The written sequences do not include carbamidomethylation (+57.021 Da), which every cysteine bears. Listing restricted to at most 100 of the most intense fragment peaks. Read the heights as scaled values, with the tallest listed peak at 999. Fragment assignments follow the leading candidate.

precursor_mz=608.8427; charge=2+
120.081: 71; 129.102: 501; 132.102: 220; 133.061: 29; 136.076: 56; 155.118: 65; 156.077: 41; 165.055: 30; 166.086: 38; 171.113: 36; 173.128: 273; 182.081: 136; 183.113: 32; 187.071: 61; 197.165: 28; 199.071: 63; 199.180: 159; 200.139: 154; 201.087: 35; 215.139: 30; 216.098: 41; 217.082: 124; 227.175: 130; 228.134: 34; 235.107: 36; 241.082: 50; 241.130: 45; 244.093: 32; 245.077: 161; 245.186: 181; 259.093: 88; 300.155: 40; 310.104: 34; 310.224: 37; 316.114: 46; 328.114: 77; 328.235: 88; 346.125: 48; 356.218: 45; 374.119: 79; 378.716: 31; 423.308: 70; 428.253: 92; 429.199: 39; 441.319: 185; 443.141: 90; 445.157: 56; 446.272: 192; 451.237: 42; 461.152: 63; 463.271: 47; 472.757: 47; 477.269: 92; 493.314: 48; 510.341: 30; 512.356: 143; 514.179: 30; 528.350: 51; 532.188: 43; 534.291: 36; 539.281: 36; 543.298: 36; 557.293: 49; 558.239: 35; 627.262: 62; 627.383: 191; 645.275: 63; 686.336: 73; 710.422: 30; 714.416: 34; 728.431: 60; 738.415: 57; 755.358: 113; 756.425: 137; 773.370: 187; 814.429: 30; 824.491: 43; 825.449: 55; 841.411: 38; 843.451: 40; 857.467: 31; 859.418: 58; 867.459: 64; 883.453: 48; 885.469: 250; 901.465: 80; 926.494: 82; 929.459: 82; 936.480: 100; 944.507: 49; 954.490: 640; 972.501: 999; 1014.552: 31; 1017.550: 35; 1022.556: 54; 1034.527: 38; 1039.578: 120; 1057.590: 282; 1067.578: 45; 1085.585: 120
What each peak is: y1 = 132.102, y2 = 245.186, y9 = 1017.550, b2 = 200.139, b3 = 328.235, b4 = 441.319, b5 = 512.356, b6 = 627.383, b7 = 756.425, b7 2+ = 378.716, b8 = 885.469, b9 = 972.501, b10 = 1085.585, b10 2+ = 543.298, y2-H2O = 227.175, b2-NH3 = 183.113, b3-H2O = 310.224, b4-H2O = 423.308, b7-H2O = 738.415, b8-H2O = 867.459, b9-H2O = 954.490, b10-H2O = 1067.578, b10-H2O 2+ = 534.291, a7 = 728.431, a9 = 944.507, a10 = 1057.590, int. LAD = 300.155, int. ADE = 316.114, int. EES-H2O = 328.114, int. EES = 346.125, int. DEE = 374.119, int. KLAD = 428.253, int. LADE = 429.199, int. ADEE = 445.157, int. DEES = 461.152
ID: AKKLADEESIL (prob. 0.99)
Modifications: none; Calculated mass: 1215.6711 Da; Error: -0.2 ppm; Bond coverage: 9 of 10; From protein: Bifunctional L-3-cyanoalanine synthase/cysteine synthase (cysl-2, O45679); Location: 256-266; Observed mass: 1215.671 Da; Cleavage: one end was not made by the enzyme; Order taken from the database: A1-K2

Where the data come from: The sample material stems from Caenorhabditis elegans. The sample: strain: syp-4::ha(ie29); gfp::cosa-1(meIs8); genotype: HA-tagged SYP-4, GFP-tagged COSA-1; material: meiotic nuclei from germline; time: young adult (48 hours after L1); medium: peptone-enriched nematode growth medium with E. coli OP50; treatment: bait: anti-HA antibody (SYP-4::HA); extract: anti-HA immunoprecipitation, in-gel digestion. Proteolysis was carried out with chymotrypsin.